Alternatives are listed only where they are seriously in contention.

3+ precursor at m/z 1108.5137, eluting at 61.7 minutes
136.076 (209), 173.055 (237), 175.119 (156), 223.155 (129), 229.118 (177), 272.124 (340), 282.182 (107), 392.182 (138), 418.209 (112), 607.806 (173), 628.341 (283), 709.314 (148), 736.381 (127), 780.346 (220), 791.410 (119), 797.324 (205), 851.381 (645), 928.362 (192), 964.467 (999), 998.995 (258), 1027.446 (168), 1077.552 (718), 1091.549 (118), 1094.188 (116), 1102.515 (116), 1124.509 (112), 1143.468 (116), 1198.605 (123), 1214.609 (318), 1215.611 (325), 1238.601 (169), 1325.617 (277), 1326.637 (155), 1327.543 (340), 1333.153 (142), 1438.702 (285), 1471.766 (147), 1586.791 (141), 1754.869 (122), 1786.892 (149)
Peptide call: (+43.01)-EVLC(+57.02)DHMVDGQPLAEDSGLHIIAAC(+57.02)NPYR
How sure: 0.99
Modifications: carbamylation on the N-terminus, carbamidomethylation on C4 and carbamidomethylation on C25
Calculated mass: 3322.5169 Da
Explained intensity: 73%
From protein: E3 ubiquitin-protein ligase RNF213 (RNF213, Q63HN8)
Taxon: Homo sapiens
Interpreted peaks: [(136.076, "imm(Y)"), (173.055, "b1"), (175.119, "y1"), (272.124, "b2"), (282.182, "int. PLA"), (418.209, "y3-17"), (607.806, "y10^2"), (709.314, "y5"), (736.381, "y13^2"), (780.346, "y6"), (797.324, "b6"), (851.381, "y7"), (928.362, "b7"), (964.467, "y8"), (998.995, "y18^2"), (1027.446, "b8"), (1077.552, "y9"), (1091.549, "y20^2"), (1102.515, "precursor-18^3"), (1198.605, "y22^2"), (1214.609, "y10"), (1215.611, "y10 M+1"), (1327.543, "b11"), (1471.766, "y13"), (1586.791, "y14")]

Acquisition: Source species: Homo sapiens. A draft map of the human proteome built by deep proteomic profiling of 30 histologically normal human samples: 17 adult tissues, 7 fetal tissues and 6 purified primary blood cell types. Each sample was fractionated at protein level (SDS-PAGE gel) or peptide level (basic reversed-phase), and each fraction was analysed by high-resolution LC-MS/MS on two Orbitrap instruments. Conditions of this sample: clinical group: histologically normal; time: adult; material: monocytes; extract: basic reversed-phase peptide fractionation; method: basic reversed-phase fractionation, LTQ Orbitrap Elite; fraction: 12. Enzyme used for proteolysis: trypsin. Dissociation method: HCD.